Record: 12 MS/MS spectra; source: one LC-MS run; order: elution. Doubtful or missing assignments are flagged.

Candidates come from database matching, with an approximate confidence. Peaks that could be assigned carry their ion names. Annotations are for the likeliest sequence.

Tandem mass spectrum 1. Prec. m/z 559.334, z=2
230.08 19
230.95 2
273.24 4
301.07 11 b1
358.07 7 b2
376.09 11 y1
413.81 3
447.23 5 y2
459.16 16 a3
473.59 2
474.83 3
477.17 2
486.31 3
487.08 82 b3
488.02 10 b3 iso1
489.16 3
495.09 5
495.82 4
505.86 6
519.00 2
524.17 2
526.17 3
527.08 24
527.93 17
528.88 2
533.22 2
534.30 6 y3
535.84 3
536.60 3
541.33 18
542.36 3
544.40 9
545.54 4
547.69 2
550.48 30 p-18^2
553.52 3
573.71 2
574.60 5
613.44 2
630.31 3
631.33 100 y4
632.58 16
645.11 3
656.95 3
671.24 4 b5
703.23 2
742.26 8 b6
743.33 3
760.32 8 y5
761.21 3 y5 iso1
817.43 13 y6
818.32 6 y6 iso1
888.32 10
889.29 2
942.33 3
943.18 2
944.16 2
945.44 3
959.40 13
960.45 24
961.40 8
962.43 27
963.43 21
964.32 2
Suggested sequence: (+229.16)-AGEPSAK(+229.16)
Certainty: very high
Mods: a TMT 6/10/11-plex tag on the N-terminus and a TMT 6/10/11-plex tag on K7; Bond coverage: 6 of 6; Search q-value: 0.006; Measured neutral mass: 1116.653 Da

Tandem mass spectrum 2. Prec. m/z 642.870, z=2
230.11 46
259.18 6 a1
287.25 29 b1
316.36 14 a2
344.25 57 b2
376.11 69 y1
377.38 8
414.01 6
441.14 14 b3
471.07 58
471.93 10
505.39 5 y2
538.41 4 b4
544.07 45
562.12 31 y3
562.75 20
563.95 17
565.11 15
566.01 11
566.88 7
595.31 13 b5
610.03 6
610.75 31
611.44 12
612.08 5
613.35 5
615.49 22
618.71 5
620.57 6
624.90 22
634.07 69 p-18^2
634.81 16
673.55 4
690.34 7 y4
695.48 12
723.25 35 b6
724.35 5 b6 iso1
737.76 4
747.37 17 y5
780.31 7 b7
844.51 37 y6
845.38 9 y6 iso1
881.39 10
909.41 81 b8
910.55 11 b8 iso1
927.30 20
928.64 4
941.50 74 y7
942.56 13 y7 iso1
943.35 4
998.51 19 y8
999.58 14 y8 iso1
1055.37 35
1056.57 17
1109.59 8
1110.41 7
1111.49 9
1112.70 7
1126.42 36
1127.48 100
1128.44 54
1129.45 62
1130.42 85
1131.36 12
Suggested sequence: (+229.16)-GGPPGQGEK(+229.16)
Certainty: very high
Mods: a TMT 6/10/11-plex tag on the N-terminus and a TMT 6/10/11-plex tag on K9; Bond coverage: 8 of 8; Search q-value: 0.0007; Measured neutral mass: 1283.725 Da

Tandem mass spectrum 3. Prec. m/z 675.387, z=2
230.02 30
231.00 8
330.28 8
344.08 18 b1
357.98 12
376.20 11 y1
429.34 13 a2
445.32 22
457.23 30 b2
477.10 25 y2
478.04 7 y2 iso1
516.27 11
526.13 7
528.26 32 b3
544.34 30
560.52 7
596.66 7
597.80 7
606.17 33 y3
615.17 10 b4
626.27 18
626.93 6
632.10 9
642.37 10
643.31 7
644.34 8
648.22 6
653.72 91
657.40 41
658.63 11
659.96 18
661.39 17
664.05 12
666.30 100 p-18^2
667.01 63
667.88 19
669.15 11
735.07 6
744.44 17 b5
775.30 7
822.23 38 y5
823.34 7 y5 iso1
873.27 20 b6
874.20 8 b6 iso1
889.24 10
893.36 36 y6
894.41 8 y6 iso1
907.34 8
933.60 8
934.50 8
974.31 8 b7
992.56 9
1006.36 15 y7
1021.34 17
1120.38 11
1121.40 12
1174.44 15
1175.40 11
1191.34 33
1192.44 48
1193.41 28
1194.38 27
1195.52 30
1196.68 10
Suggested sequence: (+229.16)-NLASEETK(+229.16)
Certainty: very high
Mods: a TMT 6/10/11-plex tag on the N-terminus and a TMT 6/10/11-plex tag on K8; Bond coverage: 7 of 7; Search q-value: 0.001; Measured neutral mass: 1348.759 Da

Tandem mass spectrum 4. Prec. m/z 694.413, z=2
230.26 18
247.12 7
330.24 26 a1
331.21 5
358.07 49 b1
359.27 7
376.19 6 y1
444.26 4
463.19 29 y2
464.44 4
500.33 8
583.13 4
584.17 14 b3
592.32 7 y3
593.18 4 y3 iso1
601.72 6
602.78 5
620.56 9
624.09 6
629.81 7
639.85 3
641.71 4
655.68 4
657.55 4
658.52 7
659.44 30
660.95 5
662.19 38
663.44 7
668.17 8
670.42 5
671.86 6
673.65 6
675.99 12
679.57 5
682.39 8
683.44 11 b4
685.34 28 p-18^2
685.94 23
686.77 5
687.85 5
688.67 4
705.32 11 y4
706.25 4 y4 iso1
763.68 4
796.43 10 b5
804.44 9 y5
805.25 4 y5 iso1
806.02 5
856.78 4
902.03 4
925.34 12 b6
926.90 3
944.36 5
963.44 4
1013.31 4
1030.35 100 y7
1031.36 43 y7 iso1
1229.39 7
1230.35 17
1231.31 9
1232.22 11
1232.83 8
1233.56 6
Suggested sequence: (+229.16)-QPEVLESK(+229.16)
Certainty: very high
Mods: a TMT 6/10/11-plex tag on the N-terminus and a TMT 6/10/11-plex tag on K8; Bond coverage: 6 of 7; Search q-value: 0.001; Measured neutral mass: 1386.811 Da

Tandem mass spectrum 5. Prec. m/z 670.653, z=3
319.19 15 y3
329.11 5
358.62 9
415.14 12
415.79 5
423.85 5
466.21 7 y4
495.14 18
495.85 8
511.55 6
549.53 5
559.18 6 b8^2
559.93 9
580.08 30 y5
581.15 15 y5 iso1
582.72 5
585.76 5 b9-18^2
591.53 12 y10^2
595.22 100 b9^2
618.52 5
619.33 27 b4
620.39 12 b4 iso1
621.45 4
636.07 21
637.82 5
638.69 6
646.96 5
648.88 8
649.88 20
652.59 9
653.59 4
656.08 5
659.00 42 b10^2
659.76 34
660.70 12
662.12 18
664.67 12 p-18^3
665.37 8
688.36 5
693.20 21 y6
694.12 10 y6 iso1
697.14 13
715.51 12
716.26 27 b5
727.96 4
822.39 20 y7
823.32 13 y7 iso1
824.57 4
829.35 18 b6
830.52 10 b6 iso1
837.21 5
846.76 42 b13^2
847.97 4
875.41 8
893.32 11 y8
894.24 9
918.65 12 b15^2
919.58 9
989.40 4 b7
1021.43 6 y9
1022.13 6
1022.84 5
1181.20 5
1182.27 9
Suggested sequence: (+229.16)-ASAC(+57.02)PLC(+57.02)QAELNM(+15.99)GSR
Certainty: very high
Mods: a TMT 6/10/11-plex tag on the N-terminus, carbamidomethylation on C4, carbamidomethylation on C7 and oxidation on M13; Bond coverage: 11 of 15; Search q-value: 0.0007; Measured neutral mass: 2008.937 Da

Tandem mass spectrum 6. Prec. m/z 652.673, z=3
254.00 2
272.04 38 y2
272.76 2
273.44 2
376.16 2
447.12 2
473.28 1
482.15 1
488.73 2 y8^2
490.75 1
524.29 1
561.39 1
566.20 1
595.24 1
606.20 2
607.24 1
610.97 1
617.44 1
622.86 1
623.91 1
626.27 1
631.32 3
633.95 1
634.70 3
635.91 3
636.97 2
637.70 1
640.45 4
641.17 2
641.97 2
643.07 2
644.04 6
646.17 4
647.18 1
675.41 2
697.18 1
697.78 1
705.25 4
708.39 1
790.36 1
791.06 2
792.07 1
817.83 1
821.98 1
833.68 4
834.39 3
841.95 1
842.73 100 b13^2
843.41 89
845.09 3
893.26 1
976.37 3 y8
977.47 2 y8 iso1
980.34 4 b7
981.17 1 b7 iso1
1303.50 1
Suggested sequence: (+229.16)-SDYINASPIIEHDPR
Certainty: very high
Mods: a TMT 6/10/11-plex tag on the N-terminus; Bond coverage: 2 of 14; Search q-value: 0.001; Measured neutral mass: 1954.997 Da

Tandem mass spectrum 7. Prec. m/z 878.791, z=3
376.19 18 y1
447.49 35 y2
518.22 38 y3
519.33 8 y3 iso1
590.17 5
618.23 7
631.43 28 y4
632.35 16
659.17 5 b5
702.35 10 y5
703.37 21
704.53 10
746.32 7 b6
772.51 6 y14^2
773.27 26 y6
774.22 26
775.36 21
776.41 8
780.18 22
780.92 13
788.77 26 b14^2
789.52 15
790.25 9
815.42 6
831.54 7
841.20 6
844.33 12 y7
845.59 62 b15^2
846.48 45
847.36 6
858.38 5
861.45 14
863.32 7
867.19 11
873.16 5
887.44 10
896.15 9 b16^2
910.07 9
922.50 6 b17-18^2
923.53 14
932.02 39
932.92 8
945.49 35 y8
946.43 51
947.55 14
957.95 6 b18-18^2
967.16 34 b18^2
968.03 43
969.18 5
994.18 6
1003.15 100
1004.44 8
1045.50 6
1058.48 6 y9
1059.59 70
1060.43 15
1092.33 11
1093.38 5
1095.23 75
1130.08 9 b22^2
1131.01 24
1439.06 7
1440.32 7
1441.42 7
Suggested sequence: (+229.16)-DSGVASTEDSSSSHITAAAIAAK(+229.16)
Certainty: low
Other candidates: (+229.16)-DSGVASTEDSSSSHITAAALAAK(+229.16) [low]
Measured neutral mass: 2633.351 Da

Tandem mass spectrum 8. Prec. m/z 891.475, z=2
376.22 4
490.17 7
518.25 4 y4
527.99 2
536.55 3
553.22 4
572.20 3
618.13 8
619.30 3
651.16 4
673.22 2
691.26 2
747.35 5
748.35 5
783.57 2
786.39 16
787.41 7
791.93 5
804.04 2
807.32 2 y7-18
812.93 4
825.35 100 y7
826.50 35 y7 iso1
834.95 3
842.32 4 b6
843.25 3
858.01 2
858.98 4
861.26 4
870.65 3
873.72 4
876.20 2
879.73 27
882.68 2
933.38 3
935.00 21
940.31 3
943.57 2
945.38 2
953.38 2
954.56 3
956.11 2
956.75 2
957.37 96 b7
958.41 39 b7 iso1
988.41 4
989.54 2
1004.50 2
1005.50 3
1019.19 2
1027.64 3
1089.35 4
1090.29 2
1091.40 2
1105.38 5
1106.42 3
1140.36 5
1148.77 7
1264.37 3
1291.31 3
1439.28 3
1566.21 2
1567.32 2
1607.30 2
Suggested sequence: (+229.16)-QGIVQSDPPIPMDR
Certainty: high
Mods: a TMT 6/10/11-plex tag on the N-terminus; Bond coverage: 3 of 13; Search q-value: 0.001; Measured neutral mass: 1780.935 Da

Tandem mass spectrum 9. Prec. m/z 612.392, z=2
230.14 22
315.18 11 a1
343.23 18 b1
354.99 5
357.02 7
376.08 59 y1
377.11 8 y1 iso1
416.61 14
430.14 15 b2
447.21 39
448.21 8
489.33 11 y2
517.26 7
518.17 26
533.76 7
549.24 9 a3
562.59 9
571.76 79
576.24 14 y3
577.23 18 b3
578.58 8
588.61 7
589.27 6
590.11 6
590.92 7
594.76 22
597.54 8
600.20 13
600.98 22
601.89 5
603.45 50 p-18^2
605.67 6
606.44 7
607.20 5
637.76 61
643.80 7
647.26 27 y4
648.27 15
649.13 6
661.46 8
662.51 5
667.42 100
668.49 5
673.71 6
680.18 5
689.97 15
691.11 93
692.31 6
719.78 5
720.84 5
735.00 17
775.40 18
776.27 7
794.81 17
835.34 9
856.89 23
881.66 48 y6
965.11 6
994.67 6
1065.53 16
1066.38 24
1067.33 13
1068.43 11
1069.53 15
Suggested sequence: (+229.16)-LSFASLK(+229.16)
Certainty: very high
Mods: a TMT 6/10/11-plex tag on the N-terminus and a TMT 6/10/11-plex tag on K7; Bond coverage: 6 of 6; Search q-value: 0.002; Measured neutral mass: 1222.769 Da

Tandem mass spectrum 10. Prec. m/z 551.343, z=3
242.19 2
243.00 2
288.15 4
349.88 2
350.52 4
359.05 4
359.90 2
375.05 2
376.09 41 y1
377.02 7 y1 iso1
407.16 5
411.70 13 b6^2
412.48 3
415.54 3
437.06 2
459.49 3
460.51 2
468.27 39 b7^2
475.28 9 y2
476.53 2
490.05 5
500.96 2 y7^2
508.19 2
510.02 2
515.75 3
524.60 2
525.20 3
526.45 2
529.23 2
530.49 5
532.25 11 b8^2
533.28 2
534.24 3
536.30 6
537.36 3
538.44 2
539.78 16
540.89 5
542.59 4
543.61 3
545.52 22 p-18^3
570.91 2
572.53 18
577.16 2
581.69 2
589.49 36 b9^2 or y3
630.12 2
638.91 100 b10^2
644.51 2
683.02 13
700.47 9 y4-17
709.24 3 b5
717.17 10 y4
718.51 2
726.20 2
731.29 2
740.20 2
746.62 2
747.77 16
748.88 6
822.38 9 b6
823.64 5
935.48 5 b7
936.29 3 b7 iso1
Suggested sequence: (+229.16)-VPPEGLLQNVK(+229.16)
Certainty: very high
Mods: a TMT 6/10/11-plex tag on the N-terminus and a TMT 6/10/11-plex tag on K11; Bond coverage: 7 of 10; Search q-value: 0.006; Measured neutral mass: 1651.007 Da

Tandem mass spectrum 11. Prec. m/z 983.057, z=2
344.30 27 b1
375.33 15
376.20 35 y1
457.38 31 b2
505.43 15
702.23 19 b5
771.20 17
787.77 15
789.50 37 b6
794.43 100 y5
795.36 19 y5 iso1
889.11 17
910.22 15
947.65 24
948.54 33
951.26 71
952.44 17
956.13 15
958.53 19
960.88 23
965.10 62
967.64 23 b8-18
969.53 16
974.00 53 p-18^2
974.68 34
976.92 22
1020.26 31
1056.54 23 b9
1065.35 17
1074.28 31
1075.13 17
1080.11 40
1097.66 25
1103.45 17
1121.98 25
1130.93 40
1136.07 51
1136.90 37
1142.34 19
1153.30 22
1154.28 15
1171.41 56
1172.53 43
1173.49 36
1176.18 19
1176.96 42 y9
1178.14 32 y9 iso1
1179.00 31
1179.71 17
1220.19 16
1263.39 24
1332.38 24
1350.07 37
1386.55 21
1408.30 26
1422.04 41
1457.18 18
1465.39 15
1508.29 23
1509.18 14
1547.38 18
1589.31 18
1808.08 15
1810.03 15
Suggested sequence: (+229.16)-NITGSSPVADFSAIK(+229.16)
Certainty: very high
Mods: a TMT 6/10/11-plex tag on the N-terminus and a TMT 6/10/11-plex tag on K15; Bond coverage: 7 of 14; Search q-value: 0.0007; Measured neutral mass: 1964.099 Da

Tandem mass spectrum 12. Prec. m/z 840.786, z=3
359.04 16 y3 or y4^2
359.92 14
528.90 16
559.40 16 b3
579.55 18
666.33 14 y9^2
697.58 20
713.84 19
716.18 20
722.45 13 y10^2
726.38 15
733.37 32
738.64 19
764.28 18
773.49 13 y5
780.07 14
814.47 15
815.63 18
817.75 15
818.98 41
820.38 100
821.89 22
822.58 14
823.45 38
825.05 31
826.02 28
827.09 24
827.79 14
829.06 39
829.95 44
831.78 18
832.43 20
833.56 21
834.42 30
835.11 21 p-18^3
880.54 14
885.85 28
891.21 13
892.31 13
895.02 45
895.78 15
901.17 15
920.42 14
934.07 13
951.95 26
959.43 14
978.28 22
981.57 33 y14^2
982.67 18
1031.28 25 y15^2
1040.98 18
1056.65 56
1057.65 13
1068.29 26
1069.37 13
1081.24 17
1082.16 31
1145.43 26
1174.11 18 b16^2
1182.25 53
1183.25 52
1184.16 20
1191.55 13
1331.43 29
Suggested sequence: (+229.16)-TEVPYEELWLEEGK(+229.16)PSR
Certainty: high
Mods: a TMT 6/10/11-plex tag on the N-terminus and a TMT 6/10/11-plex tag on K14; Bond coverage: 6 of 16; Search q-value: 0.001; Measured neutral mass: 2519.336 Da

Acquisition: The study covers Homo sapiens and Mus musculus. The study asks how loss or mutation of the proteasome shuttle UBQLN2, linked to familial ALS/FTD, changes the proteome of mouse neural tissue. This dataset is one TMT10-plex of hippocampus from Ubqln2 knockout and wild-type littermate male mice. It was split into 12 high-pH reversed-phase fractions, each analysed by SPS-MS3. The sample: material: hippocampus; tmt channels: Ubqln2 knockout and wild type littermates mixed; method: TMT10-plex SPS-MS3, Orbitrap Fusion; fraction: 12. Digested with trypsin. Fragmentation mode: CID. Expect fragment mass errors of up to 0.5 m/z.